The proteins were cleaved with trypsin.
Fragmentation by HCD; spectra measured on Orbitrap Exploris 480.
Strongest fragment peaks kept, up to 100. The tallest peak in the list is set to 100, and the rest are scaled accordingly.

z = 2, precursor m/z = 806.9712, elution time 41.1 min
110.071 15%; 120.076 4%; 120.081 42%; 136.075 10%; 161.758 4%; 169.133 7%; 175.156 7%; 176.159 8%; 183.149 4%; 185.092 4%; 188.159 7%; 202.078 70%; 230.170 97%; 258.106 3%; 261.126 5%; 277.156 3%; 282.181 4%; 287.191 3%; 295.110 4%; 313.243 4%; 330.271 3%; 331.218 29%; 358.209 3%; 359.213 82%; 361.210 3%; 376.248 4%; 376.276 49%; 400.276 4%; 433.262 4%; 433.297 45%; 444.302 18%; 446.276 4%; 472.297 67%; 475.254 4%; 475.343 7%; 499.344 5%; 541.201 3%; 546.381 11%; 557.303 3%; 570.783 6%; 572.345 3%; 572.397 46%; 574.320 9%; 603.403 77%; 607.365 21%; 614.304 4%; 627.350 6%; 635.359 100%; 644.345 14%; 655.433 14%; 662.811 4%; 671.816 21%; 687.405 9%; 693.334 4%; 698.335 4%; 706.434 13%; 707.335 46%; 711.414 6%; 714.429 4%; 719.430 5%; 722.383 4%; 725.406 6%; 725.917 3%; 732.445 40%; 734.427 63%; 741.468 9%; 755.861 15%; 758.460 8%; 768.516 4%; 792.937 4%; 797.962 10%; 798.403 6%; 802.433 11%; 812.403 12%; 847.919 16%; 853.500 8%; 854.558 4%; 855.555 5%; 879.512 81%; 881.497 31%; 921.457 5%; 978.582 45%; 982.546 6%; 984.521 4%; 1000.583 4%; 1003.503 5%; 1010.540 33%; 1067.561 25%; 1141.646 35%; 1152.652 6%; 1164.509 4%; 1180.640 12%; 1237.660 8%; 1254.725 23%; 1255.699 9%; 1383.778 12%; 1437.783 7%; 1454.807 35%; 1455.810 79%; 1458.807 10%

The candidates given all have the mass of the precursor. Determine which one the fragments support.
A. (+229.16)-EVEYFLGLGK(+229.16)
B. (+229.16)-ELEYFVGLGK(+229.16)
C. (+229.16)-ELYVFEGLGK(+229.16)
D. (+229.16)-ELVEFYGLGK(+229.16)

Answer: C
The matched b and y ions number 10 for A, 12 for B, 18 for C and 12 for D.

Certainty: 99%
Fragment assignments:
120.08 Imm-F
136.08 Imm-Y
230.17 cleaved tag
277.16 LY internal
331.22 a1
358.21 y5-NH3++
359.21 b1
376.28 y1
433.30 y2
444.30 a2
472.30 b2
546.38 y3
603.40 y4
607.37 a3
635.36 b3
706.43 a4
714.43 y5-H2O
732.45 y5
734.43 b4
797.96 precursor-H2O++
853.50 a5
879.51 y6
881.50 b5
978.58 y7
982.55 a6
1010.54 b6
1067.56 b7
1141.65 y8
1152.65 a8
1180.64 b8
1237.66 b9
1254.73 y9